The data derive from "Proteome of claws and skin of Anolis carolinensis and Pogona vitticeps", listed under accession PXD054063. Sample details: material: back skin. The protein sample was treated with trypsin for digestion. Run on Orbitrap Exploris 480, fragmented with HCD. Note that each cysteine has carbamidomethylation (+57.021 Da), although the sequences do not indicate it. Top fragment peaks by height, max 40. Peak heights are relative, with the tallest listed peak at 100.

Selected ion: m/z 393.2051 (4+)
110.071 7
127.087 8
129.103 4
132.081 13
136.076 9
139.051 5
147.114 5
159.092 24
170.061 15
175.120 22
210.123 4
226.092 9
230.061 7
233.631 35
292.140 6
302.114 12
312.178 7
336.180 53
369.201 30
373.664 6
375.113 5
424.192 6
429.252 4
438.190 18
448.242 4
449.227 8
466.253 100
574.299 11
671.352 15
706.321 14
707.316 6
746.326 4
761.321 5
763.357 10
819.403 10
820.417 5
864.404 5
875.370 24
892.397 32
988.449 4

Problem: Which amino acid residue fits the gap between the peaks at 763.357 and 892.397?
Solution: Taking the difference yields 129.040, in agreement with glutamate (E), residue mass 129.043.

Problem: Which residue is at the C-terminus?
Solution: It is arginine (R).

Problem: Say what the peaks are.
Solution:
- 175.12: y1 +R
- 312.18: y2 +H
- 369.20: y3 +G
- 466.25: y4 +P
- 233.63: y4^2
- 763.36: b6
- 892.40: b7 +E
- 448.24: y4-H2O
- 449.23: y4-NH3
- 746.33: b6-NH3
- 373.66: b6-NH3^2
- 875.37: b7-NH3
- 438.19: b7-NH3^2
- 988.45: b8-NH3
- 864.40: a7
- 292.14: PGH internal
- 110.07: imm. H
- 159.09: imm. W

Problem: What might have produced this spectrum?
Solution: WFRGSEELVPGHR
Reliability: 99%